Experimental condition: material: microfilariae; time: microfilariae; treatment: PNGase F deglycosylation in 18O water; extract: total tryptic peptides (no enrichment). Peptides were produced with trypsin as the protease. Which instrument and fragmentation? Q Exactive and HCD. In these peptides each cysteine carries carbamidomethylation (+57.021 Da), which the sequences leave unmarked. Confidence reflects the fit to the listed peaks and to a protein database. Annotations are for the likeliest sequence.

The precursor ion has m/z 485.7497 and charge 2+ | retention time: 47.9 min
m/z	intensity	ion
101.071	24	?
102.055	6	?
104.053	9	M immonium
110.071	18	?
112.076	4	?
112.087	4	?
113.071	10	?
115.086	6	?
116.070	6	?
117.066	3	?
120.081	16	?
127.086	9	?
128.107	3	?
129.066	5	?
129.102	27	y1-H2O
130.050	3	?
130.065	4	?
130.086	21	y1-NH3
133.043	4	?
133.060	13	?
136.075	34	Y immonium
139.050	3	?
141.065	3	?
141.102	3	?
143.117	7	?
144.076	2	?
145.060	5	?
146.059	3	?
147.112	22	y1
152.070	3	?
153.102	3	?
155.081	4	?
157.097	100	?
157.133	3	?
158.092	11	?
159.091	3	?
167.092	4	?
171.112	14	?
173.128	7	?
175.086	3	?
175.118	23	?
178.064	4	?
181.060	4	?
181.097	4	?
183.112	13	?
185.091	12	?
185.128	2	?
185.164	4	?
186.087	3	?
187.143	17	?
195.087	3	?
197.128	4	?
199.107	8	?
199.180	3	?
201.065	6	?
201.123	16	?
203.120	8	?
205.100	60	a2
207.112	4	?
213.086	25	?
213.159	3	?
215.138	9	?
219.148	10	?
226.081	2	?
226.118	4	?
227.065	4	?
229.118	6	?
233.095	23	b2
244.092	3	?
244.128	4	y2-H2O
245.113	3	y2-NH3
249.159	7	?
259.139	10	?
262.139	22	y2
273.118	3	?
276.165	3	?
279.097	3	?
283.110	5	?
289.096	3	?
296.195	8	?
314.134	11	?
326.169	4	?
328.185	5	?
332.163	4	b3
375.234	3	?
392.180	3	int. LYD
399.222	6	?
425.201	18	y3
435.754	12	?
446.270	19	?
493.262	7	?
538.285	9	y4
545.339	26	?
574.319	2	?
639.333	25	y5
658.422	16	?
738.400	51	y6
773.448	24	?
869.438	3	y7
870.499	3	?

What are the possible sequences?
TMVTLYDK
Chance of being right: 0.99

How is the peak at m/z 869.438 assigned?
m/z 869.438 = y7; the last 7 residues (MVTLYDK), charge 1+.

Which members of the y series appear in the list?
y1, y2, y3, y4, y5, y6 and y7.

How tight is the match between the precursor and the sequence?
The calculated m/z is 485.7493, so the error is +0.7 ppm.

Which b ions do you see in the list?
b2 and b3.